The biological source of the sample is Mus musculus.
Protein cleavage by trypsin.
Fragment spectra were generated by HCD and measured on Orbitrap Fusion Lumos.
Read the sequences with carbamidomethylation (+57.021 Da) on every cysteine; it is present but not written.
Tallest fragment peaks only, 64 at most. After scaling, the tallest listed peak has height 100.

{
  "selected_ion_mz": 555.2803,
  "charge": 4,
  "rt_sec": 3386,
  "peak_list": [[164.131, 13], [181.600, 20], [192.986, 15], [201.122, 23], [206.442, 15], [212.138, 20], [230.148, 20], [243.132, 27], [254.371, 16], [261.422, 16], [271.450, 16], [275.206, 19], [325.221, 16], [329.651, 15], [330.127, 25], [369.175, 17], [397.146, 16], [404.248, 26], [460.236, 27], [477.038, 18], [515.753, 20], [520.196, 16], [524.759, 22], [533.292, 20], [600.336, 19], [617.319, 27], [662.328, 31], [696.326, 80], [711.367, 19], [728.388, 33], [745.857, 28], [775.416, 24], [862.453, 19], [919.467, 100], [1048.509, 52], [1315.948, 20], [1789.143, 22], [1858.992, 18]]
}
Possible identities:
1. TKLEQQVDDLEGSLEQ[+0.9840]EKK [99%]
PTMs: deamidation on Q16; Calculated mass: 2217.1012 Da; Precursor mass error: -4.1 ppm; Bonds covered: 12 of 18; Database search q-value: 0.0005; Precursor neutral mass: 2217.092 Da; Stretches of unproven order: T1-K2, L3-Q5, D8-L10
Ions assigned:
internal-SL	201.122
b2-18	212.138
b2	230.148
internal-LE	243.132
y2	275.206
b3-18	325.221
internal-VDD	330.127
y3	404.248
y8^2	460.236
y9-18^2	515.753
y9^2	524.759
y4	533.292
b5	600.336
y5	662.328
y12^2	696.326
b6-17	711.367
b6	728.388
y13^2	745.857
y6	775.416
y7	862.453
y8	919.467
y9	1048.509